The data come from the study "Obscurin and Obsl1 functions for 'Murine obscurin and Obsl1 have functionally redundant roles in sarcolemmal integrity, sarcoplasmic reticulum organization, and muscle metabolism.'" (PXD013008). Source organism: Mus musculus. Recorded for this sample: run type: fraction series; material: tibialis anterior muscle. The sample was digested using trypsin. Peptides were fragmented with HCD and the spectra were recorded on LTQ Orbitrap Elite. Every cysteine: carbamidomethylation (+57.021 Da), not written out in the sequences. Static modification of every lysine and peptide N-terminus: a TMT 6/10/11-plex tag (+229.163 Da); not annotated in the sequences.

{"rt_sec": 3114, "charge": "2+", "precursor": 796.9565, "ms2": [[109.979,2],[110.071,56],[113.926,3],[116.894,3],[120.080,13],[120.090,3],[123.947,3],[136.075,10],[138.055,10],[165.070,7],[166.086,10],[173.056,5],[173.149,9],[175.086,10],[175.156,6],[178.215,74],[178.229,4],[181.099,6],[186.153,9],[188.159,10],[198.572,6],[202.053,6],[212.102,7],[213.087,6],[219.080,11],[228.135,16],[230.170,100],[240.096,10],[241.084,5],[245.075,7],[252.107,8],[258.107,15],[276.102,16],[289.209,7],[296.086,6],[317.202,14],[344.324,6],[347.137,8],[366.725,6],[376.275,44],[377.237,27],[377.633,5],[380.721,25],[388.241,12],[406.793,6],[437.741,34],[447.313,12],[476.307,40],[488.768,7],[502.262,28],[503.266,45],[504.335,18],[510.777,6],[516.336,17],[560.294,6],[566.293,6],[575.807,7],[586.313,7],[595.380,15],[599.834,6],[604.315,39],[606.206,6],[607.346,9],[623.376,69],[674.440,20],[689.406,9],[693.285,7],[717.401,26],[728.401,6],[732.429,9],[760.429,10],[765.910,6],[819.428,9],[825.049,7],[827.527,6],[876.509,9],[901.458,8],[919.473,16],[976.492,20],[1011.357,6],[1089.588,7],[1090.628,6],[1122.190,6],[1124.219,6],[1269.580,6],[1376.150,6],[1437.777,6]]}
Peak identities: 230.170 (cleaved tag); 503.266 (b3+); 376.275 (y1+); 604.315 (b4+); 717.401 (b5+); 976.492 (b7+); 674.440 (y4+); 504.335 (y2+); 919.473 (b6+); 317.202 (b1+); 388.241 (b2+); 689.406 (a5+); 876.509 (y5+); 901.458 (b6-H2O+); 586.313 (b4-H2O+); 1089.588 (b8+); 289.209 (a1+)
Proposed peptide: SADTLW(ox)GIQK
Confidence: 90%
Formula: C66[13C]8H119N15[15N]2O21; Explained intensity: 33%; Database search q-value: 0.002; Protein: L-lactate dehydrogenase A chain (Ldha, P06151); Protein positions: 319-328